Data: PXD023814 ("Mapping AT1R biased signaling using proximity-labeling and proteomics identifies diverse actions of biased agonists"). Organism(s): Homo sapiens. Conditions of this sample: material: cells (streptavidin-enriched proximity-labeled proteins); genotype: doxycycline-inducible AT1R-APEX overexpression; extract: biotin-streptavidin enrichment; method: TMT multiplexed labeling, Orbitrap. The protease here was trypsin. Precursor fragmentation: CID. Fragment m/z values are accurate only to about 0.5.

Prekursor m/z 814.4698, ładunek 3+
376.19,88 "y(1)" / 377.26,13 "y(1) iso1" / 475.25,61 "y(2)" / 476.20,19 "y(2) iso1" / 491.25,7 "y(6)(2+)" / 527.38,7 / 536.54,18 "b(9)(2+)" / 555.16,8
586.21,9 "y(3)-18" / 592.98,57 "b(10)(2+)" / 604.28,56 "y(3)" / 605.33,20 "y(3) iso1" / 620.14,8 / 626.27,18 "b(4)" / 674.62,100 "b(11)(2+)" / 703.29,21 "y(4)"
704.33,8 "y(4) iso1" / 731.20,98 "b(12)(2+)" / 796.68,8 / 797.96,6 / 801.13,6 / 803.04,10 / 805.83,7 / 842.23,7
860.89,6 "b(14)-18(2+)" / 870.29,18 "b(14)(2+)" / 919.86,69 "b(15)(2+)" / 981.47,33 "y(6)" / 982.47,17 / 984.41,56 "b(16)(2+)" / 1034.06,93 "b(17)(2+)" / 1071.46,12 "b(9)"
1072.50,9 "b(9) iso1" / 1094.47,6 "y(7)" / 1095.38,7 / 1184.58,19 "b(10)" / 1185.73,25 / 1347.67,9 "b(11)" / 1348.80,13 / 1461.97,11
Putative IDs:
  [TMT6plex]-LLAVTDTGALYLYDVEVK[TMT6plex] | 99%
Modifications: a TMT 6/10/11-plex tag on the N-terminus and a TMT 6/10/11-plex tag on K18
Precursor mass error: +0.2 ppm
Organism: Homo sapiens
Measured neutral mass: 2440.388 Da
Order not shown by the fragments: L1-V4, T5-A9, Y13-D14